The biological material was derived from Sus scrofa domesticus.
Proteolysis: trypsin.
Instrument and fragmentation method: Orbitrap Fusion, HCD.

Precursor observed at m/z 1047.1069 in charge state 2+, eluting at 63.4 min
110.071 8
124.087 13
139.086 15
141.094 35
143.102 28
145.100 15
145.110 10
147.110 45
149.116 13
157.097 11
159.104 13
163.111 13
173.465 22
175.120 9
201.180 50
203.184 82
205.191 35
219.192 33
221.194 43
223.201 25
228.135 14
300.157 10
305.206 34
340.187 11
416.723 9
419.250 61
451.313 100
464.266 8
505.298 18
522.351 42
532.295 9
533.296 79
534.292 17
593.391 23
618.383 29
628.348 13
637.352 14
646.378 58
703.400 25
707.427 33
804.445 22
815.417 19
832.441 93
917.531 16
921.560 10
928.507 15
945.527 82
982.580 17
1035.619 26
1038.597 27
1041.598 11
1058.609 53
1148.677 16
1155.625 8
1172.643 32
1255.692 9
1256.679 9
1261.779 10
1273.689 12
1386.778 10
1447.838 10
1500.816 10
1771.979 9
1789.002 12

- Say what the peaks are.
  451.313 [y1] | 522.351 [y2] | 593.391 [y3] | 707.427 [y4] | 921.560 [y6] | 1035.619 [y7] | 1148.677 [y8] | 1261.779 [y9] | 1447.838 [y11] | 419.250 [b1] | 533.296 [b2] | 646.378 [b3] | 703.400 [b4] | 832.441 [b5] | 945.527 [b6] | 1058.609 [b7] | 1172.643 [b8] | 1273.689 [b9] | 1386.778 [b10] | 1500.816 [b11] | 815.417 [b5-NH3] | 928.507 [b6-NH3] | 1041.598 [b7-NH3] | 1155.625 [b8-NH3] | 1255.692 [b9-H2O] | 1256.679 [b9-NH3] | 505.298 [a2] | 618.383 [a3] | 804.445 [a5] | 917.531 [a6] | 1038.597 [precursor-NH3²⁺] | 228.135 [int. NL]

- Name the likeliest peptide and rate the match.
  [iTRAQ8plex]-NNLGELINTLNAAK[iTRAQ8plex]
Confidence in the match: high
Runners-up: none